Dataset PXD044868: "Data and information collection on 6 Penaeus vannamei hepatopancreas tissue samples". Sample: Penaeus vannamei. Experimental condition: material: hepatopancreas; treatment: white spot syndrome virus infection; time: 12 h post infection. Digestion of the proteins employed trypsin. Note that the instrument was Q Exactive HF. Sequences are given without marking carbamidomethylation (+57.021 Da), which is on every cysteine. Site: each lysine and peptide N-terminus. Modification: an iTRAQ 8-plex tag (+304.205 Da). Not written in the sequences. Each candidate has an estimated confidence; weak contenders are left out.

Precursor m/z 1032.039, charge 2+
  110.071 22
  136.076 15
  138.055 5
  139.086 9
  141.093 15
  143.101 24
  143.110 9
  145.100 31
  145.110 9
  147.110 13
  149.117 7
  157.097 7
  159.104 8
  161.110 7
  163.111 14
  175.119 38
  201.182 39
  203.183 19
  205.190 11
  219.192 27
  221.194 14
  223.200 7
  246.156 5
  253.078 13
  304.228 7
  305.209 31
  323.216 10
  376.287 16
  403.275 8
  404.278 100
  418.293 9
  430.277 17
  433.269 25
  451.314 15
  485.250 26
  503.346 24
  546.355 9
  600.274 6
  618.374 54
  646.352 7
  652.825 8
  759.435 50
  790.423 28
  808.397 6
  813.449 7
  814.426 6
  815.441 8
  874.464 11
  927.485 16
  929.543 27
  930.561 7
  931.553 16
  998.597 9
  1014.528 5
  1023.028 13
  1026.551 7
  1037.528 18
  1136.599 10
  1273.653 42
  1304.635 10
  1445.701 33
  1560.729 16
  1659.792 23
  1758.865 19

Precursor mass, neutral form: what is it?
First m/z − 1.00728, then × 2: 2062.063 Da.

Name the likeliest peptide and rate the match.
VVDGDHVYDLSELAAR
Estimated probability: 99%

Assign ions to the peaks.
175.12  y1+
246.16  y2+
430.28  y4+
646.35  y6+
759.44  y7+
874.46  y8+
1037.53  y9+
1136.60  y10+
1273.65  y11+
1445.70  y13+
1560.73  y14+
1659.79  y15+
404.28  b1+
503.35  b2+
618.37  b3+
790.42  b5+
927.49  b6+
1026.55  b7+
1304.64  b9+
652.83  b9++
808.40  b12-H2O++
376.29  a1+
1023.03  prec-H2O++
110.07  imm. H
136.08  imm. Y